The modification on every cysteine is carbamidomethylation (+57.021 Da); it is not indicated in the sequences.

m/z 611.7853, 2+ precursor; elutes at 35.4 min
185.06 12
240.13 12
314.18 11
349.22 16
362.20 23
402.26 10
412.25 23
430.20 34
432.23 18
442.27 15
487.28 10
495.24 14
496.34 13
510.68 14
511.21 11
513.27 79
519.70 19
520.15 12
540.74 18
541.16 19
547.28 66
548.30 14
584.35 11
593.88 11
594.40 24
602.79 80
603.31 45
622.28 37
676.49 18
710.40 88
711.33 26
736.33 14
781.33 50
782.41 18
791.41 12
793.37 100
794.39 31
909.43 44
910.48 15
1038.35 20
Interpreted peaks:
y3 +EQR: 432.23
y4 +D: 547.28
y5 +Y: 710.40
y6 +A: 781.33
y7 +Q: 909.43
y8 +E: 1038.35
y8 2+: 519.70
b2 +AL: 185.06
b3 +E: 314.18
b4 +Q: 442.27
b5 +A: 513.27
b6 +Y: 676.49
b7 +D: 791.41
b5-H2O: 495.24
prec-H2O 2+: 602.79
y4 isotope: 548.30
y5 isotope: 711.33
y6 isotope: 782.41
y7 isotope: 910.48
First choice: ALEQAYDEQR (almost certain, 99%)
Intensity explained: 56% | Backbone bonds with an ion: 6 of 9 | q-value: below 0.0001 | Measured neutral mass: 1221.556 Da | Residues the ladder does not order: A1-L2, E8-R10

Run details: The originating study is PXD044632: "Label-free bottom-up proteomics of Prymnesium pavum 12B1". The biological source of the sample is Prymnesium parvum. Digestion enzyme: trypsin. Data were collected with CID fragmentation on Orbitrap Fusion. The fragment scans are low resolution (about ±0.5 m/z).